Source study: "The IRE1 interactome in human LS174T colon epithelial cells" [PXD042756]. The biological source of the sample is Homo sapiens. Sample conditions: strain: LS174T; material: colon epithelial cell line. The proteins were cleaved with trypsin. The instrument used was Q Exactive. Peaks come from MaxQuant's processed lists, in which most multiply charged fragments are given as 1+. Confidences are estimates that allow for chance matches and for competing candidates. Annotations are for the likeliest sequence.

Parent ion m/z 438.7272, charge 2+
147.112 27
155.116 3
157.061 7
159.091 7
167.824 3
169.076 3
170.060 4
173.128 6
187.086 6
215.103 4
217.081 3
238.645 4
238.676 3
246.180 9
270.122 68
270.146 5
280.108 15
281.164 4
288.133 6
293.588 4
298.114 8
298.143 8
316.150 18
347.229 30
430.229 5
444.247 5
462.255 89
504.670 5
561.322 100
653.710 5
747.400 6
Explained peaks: 147.112 -> y1, 246.180 -> y2, 347.229 -> y3, 462.255 -> y4, 561.322 -> y5, 281.164 -> y5^2, 747.400 -> y6, 444.247 -> y4-H2O, 298.114 -> b2-H2O, 288.133 -> a2, 215.103 -> internal VD, 217.081 -> internal DT, 316.150 -> internal VDT, 159.091 -> imm(W)
Likeliest peptide: EWVDTVK (prob. 0.99)
Mods: none; Theoretical neutral mass: 875.4389 Da; Share of listed intensity explained: 67%; Protein match: Small ribosomal subunit protein eS19 (RPS19, P39019); Organism: Homo sapiens; Precursor neutral mass: 875.440 Da; Termini: one end was not made by the enzyme